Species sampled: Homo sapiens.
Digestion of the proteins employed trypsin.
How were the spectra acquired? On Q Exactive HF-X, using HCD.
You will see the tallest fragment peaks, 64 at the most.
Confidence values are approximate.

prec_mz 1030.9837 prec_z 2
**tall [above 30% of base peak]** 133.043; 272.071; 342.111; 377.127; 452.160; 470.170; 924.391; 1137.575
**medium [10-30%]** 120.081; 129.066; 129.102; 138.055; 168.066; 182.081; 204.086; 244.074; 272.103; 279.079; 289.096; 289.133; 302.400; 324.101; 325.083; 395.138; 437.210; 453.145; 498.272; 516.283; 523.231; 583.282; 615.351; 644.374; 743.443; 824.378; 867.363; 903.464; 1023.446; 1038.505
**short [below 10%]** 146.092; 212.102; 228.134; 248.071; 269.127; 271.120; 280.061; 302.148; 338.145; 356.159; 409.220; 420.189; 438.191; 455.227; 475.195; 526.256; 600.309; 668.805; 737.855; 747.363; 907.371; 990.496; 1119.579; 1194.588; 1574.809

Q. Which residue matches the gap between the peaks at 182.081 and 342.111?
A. gap=160.030; residue=cysteine (C) with carbamidomethylation; residue mass=160.031

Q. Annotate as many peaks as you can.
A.
ion	m/z
immonium F	120.081
immonium C(cam)	133.043
y1+	182.081
PN internal	212.102
VQ internal	228.134
SC(+57.02) internal	248.071
QC(+57.02) internal	289.096
C(+57.02)K internal	289.133
PGF internal	302.148
y2-H2O+	324.101
y2+	342.111
GPNS internal	356.159
b3-H2O+	377.127
b3+	395.138
y3-H2O+	452.160
y3-NH3+	453.145
y3+	470.170
SVQC(+57.02) internal	475.195
PGFTI internal	516.283
b4+	523.231
PGFTIV internal	615.351
b14-H2O++	737.855
b7+	824.378
y7+	867.363
y8-NH3+	907.371
y8+	924.391
y9+	1023.446
b9+	1038.505
b10-H2O+	1119.579
b10+	1137.575
b11+	1194.588

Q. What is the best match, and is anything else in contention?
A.
  FSC(+57.02)KPGFTIVGPNSVQC(+57.02)Y	secure, 99%